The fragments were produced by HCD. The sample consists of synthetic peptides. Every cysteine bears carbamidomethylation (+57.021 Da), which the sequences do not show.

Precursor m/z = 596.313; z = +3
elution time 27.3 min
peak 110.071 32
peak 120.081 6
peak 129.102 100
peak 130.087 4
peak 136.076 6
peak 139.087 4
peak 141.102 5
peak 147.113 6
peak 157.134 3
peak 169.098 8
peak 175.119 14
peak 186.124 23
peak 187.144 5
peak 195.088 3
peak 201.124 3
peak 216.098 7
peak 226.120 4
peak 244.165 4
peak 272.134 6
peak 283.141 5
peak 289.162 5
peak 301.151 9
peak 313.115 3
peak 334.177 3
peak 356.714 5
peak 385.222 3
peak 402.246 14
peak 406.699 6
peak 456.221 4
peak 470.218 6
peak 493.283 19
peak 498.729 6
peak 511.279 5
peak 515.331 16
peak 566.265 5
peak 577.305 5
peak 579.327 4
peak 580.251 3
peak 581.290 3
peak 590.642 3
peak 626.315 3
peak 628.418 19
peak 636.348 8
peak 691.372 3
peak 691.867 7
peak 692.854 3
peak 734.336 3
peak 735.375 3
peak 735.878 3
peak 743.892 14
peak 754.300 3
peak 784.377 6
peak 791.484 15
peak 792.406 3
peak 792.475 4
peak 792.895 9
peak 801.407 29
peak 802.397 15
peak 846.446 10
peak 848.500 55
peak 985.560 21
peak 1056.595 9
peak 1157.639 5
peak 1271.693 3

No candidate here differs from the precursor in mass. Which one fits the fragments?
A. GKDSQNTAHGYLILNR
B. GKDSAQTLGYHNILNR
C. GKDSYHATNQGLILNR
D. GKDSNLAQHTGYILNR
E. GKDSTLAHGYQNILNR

Candidate A. Counting the matched b and y ions gives 20 for A, 8 for B, 10 for C, 8 for D and 8 for E.

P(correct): 99%
Annotation: 175.119 y1 +R | 289.162 y2 +N | 402.246 y3 +L | 515.331 y4 +I | 628.418 y5 +L | 791.484 y6 +Y | 848.500 y7 +G | 985.560 y8 +H | 493.283 y8^2+ | 1056.595 y9 +A | 1157.639 y10 +T | 579.327 y10^2+ | 1271.693 y11 +N | 636.348 y11^2+ | 743.892 y13^2+ +SQ | 801.407 y14^2+ +D | 577.305 y15^3+ +K | 186.124 b2 +GK | 301.151 b3 +D | 470.218 b9^2+ | 498.729 b10^2+ +G | 272.134 y2-NH3 | 385.222 y3-NH3 | 691.372 y12-H2O^2+ | 691.867 y12-NH3^2+ | 735.375 y13-NH3^2+ | 792.406 y14-H2O^2+ | 792.895 y14-NH3^2+ | 169.098 b2-NH3 | 283.141 b3-H2O | 590.642 p-NH3^3+ | 195.088 int HG | 216.098 int SQ | 334.177 int GYL | 110.071 immonium H | 136.076 immonium Y | 735.878 y13-NH3^2+ isotope